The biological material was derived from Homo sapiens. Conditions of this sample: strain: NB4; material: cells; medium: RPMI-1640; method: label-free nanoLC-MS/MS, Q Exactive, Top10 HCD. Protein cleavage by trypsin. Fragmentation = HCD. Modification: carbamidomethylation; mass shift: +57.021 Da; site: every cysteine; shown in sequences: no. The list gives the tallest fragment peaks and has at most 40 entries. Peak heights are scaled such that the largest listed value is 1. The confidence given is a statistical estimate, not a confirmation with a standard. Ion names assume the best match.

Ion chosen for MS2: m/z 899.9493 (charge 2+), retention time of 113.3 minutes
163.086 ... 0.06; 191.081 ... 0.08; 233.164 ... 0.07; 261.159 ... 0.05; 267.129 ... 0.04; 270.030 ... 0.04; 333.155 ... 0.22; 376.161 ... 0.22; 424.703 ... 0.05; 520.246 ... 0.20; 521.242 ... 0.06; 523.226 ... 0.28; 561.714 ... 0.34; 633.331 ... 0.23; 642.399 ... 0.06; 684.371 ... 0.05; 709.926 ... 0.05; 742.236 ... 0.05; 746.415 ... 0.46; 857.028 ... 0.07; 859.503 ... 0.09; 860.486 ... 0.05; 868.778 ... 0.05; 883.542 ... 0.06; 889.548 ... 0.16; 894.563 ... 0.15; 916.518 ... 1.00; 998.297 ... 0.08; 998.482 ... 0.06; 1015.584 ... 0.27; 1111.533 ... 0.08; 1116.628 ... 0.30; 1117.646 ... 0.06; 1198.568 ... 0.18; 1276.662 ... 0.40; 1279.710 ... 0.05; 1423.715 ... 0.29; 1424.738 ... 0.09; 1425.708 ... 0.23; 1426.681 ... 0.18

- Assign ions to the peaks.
  916.518 -> y9 | 746.415 -> y7 | 1276.662 -> y12 | 1116.628 -> y11 | 1423.715 -> y13 | 523.226 -> b4 | 1015.584 -> y10 | 633.331 -> y6 | 333.155 -> int. GQF | 376.161 -> b3 | 520.246 -> y5 | 859.503 -> y8 | 191.081 -> b1 | 163.086 -> a1

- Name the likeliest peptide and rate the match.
  (+43.01)-FGQFCTVGILINSGSR (high)

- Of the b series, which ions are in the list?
  b1, b3 and b4.

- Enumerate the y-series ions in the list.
  y5, y6, y7, y8, y9, y10, y11, y12 and y13.

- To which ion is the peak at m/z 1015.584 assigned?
  m/z 1015.584 represents y10, namely the last 10 residues (VGILINSGSR), charge 1+.